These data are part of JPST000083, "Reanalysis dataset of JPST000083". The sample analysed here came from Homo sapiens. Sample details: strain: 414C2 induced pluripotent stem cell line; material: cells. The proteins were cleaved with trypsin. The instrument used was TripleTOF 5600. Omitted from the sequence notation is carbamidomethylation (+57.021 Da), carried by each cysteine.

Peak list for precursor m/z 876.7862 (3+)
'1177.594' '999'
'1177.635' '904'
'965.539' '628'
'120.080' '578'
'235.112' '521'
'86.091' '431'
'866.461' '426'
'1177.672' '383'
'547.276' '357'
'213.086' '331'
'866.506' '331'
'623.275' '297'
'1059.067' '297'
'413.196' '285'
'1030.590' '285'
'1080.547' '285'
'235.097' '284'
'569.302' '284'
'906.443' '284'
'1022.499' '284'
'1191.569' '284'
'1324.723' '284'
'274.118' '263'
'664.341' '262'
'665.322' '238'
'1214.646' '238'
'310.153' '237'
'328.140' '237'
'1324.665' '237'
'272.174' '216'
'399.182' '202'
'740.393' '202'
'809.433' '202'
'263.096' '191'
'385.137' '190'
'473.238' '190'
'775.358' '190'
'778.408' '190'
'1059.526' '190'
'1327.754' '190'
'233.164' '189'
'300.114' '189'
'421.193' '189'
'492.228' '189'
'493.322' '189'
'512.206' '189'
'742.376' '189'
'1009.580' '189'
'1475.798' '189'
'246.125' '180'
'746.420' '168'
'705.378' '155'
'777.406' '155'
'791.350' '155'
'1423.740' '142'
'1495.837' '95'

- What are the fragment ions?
  120.08 imm. F; 246.13 a2; 272.17 y2; 274.12 b2; 421.19 b3; 473.24 int. LFPD; 492.23 b4; 623.28 b5; 809.43 y7; 866.46 y8; 965.54 y9; 1080.55 y10; 1177.59 y11; 1191.57 b11; 1324.67 y12

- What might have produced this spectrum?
  CLFAMPETAIGLFPDVGGGYFLPR
Chance of being right: 99%
Alternatives: none in contention